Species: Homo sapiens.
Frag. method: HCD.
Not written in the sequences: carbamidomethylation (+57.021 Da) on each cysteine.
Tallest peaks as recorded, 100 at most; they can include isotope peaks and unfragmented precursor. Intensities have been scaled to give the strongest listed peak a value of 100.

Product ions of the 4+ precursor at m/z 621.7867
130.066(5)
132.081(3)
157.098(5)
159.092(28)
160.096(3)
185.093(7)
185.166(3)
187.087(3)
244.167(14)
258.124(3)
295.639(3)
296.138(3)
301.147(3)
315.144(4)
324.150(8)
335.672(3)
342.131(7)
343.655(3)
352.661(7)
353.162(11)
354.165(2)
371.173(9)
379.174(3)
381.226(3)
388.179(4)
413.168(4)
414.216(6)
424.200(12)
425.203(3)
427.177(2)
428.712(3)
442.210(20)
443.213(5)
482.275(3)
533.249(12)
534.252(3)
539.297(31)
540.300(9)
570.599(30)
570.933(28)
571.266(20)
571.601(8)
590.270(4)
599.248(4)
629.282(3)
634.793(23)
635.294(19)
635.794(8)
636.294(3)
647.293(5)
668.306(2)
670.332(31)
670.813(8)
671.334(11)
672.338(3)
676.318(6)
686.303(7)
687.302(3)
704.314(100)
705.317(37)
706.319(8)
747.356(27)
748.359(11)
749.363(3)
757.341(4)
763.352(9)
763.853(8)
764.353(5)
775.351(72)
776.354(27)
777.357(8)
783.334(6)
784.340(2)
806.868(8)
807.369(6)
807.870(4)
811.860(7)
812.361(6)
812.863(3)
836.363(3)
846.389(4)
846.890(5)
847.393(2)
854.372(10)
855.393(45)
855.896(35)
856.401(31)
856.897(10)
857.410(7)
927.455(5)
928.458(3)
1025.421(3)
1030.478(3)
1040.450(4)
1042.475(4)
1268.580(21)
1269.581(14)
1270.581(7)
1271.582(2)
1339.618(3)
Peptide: RGFGDGGGAPSWAPEDAWMGTHPK
Est. probability: 99%
Monoisotopic mass: 2483.1077 Da; Share of listed intensity explained: 91%; Bonds covered: 17 of 23; Protein match: tRNA-splicing endonuclease subunit Sen15 (TSEN15, Q8WW01); Species: Homo sapiens; Order taken from the database: R1-D5, P14-E15, P23-K24
Peak labels: 244.167 [y2] | 381.226 [y3] | 482.275 [y4] | 539.297 [y5] | 670.332 [y6] | 335.672 [y6 2+] | 428.712 [y7 2+] | 927.455 [y8] | 1042.475 [y9] | 1268.580 [y11] | 634.793 [y11 2+] | 1339.618 [y12] | 763.352 [y13 2+] | 806.868 [y14 2+] | 855.393 [y15 2+] | 570.599 [y15 3+] | 533.249 [b5] | 590.270 [b6] | 295.639 [b6 2+] | 647.293 [b7] | 324.150 [b7 2+] | 704.314 [b8] | 352.661 [b8 2+] | 775.351 [b9] | 388.179 [b9 2+] | 846.389 [y15-H2O 2+] | 258.124 [b5-H2O 2+] | 629.282 [b7-H2O] | 315.144 [b7-H2O 2+] | 686.303 [b8-H2O] | 343.655 [b8-H2O 2+] | 757.341 [b9-H2O] | 379.174 [b9-H2O 2+] | 676.318 [a8] | 747.356 [a9] | 157.098 [PS-CO internal] | 185.093 [PS internal] | 296.138 [GTH internal] | 342.131 [PED internal] | 353.162 [PSW-H2O internal] | 371.173 [PSW internal] | 413.168 [APED internal] | 427.177 [MGTH internal] | 442.210 [APSW internal] | 599.248 [PEDAW internal] | 668.306 [PSWAPE internal] | 159.092 [imm. W] | 160.096 [imm. W isotope] | 354.165 [PSW-H2O internal isotope] | 443.213 [APSW internal isotope] | 534.252 [b5 isotope] | 540.300 [y5 isotope] | 570.933 [y15 3+ isotope] | 571.266 [y15 3+ 2nd isotope] | 571.601 [y15 3+ 3rd isotope] | 635.294 [y11 2+ isotope] | 635.794 [y11 2+ 2nd isotope] | 636.294 [y11 2+ 3rd isotope] | 671.334 [y6 isotope] | 672.338 [y6 2nd isotope] | 687.302 [b8-H2O isotope] | 705.317 [b8 isotope] | 706.319 [b8 2nd isotope] | 748.359 [a9 isotope] | 749.363 [a9 2nd isotope] | 763.853 [y13 2+ isotope] | 764.353 [y13 2+ 2nd isotope] | 776.354 [b9 isotope] | 777.357 [b9 2nd isotope] | 807.369 [y14 2+ isotope] | 807.870 [y14 2+ 2nd isotope] | 846.890 [y15-H2O 2+ isotope] | 847.393 [y15-H2O 2+ 2nd isotope] | 855.896 [y15 2+ isotope] | 856.401 [y15 2+ 2nd isotope] | 856.897 [y15 2+ 3rd isotope] | 928.458 [y8 isotope] | 1269.581 [y11 isotope] | 1270.581 [y11 2nd isotope] | 1271.582 [y11 3rd isotope]